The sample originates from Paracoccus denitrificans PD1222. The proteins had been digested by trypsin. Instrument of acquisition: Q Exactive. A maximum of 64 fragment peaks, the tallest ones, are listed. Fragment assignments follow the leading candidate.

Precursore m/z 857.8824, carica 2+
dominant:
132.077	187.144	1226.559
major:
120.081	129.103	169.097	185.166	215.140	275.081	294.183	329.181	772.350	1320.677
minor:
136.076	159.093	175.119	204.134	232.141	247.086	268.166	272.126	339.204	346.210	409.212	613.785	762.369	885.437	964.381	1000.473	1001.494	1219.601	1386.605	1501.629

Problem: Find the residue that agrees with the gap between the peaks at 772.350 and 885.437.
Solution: With a residue mass of 113.084, leucine or isoleucine (L/I) matches the gap of 113.087.

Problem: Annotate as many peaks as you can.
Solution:
mz,ion
120.081,F immonium
129.103,y1-18
187.144,a2
215.140,b2
247.086,internal-NC[+57.0215]-28
275.081,internal-NC[+57.0215]
294.183,y2
329.181,b3
409.212,y3
613.785,y10^2
772.350,y6
885.437,y7
1000.473,y8
1226.559,y10
1386.605,y11

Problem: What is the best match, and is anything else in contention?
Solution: TINC[+57.0215]PEDISFEDFK
Certainty: 99%